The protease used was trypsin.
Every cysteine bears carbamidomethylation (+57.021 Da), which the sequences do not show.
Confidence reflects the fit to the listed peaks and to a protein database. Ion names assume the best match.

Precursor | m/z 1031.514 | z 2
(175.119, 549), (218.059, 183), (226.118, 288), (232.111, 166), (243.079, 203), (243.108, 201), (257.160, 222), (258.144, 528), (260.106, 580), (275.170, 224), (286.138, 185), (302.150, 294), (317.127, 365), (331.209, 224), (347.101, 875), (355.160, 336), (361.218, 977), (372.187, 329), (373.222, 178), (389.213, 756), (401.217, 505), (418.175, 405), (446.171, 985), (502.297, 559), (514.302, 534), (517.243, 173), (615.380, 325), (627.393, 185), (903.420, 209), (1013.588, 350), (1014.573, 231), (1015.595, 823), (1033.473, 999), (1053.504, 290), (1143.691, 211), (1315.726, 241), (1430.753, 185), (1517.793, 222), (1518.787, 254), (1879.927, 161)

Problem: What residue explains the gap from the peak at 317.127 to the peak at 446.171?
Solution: Subtraction gives 129.044, which matches the residue mass of glutamate (E) (129.043).

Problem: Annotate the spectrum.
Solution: 275.170 (y2) | 389.213 (y3) | 502.297 (y4) | 615.380 (y5) | 1015.595 (y9) | 1143.691 (y10) | 1315.726 (y12) | 1430.753 (y13) | 1517.793 (y14) | 260.106 (b2) | 317.127 (b3) | 446.171 (b4) | 257.160 (y2-H2O) | 258.144 (y2-NH3) | 372.187 (y3-NH3) | 232.111 (a2) | 418.175 (a4) | 218.059 (int. CG) | 243.108 (int. NQ) | 286.138 (int. GEV) | 302.150 (int. PGF) | 347.101 (int. CGE) | 401.217 (int. PGFV) | 514.302 (int. PGFVI) | 1518.787 (y14 isotope)

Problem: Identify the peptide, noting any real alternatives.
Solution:
- VCGEVSDGDKPGFVIINQK 0.99